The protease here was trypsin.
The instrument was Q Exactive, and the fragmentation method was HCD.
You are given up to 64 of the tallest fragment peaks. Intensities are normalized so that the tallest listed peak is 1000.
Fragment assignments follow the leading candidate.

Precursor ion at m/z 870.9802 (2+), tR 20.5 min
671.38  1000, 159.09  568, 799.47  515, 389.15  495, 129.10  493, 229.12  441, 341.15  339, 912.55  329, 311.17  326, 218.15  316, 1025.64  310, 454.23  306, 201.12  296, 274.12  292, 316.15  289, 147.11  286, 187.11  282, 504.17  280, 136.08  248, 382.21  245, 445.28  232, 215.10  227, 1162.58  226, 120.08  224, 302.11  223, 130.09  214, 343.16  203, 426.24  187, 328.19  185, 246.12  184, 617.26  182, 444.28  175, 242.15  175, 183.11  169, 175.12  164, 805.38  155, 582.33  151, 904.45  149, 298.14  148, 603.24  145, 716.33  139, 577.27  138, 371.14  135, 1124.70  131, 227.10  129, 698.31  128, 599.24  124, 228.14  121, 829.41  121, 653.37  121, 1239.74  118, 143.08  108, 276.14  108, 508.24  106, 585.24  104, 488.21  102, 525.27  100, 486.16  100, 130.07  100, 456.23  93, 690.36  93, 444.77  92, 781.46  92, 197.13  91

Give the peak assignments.
y1 147.11
y2 218.15
y4 445.28
y6 671.38
y7 799.47
y8 912.55
y9 1025.64
y10 1124.70
y11 1239.74
b2 229.12
b3 316.15
b5 617.26
b6 716.33
b7 829.41
y1-H2O 129.10
y1-NH3 130.09
y6-H2O 653.37
y7-H2O 781.46
b3-H2O 298.14
b5-H2O 599.24
b6-H2O 698.31
a2 201.12
internal DV-CO 187.11
internal DV 215.10
internal PE 227.10
internal NI 228.14
internal SW-CO 246.12
internal SW 274.12
internal WD 302.11
internal DVL 328.19
internal PEN 341.15
internal DSW-H2O 371.14
internal DSW 389.15
internal PENI 454.23
internal SWDV 488.21
internal DSWD 504.17
internal PENIA 525.27
immonium W 159.09

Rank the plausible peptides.
IDSWDVLLKPENIAK
Estimated probability: 0.99
Alternatives: -

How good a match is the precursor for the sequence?
The expected m/z is 870.9802, making the error 0.0 ppm.